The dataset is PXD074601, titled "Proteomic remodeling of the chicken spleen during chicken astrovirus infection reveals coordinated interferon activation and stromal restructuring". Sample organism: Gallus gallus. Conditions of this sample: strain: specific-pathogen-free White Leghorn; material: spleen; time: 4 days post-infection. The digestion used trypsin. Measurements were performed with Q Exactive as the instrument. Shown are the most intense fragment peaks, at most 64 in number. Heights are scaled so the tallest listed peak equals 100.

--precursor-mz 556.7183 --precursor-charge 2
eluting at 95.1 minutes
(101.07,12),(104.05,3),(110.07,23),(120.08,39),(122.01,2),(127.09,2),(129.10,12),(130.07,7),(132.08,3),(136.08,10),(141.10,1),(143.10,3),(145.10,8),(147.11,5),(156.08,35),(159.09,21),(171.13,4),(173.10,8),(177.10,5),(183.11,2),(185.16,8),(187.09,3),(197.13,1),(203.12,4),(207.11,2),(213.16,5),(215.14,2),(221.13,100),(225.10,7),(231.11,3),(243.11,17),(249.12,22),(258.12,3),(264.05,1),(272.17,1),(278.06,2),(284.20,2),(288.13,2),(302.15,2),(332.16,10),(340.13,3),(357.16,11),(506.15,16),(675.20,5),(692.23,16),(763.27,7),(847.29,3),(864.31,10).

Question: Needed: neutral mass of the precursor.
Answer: Neutral mass: 1111.422 Da; formula: (m/z − 1.00728) × 2.

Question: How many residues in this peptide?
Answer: Number of residues: 9.

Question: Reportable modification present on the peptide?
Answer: Yes, report methylthio (MMTS) blocking on C6.

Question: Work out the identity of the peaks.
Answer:
  156.08 y(1)+ +H
  243.11 y(2)+ +S
  357.16 y(3)+ +N
  506.15 y(4)+ +C[Methylthio]
  692.23 y(5)+ +W
  763.27 y(6)+ +A
  864.31 y(7)+ +T
  249.12 b(2)+ +TF
  225.10 y(2)-H2O+
  340.13 y(3)-NH3+
  675.20 y(5)-NH3+
  847.29 y(7)-NH3+
  231.11 b(2)-H2O+
  332.16 b(3)-H2O+
  221.13 a(2)+
  258.12 internal-AW
  264.05 internal-C[Methylthio]N
  110.07 immonium H
  120.08 immonium F
  159.09 immonium W

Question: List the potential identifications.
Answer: TFTAWC[Methylthio]NSH
How sure: very strong

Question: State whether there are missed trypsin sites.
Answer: No missed sites.

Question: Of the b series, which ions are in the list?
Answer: b2.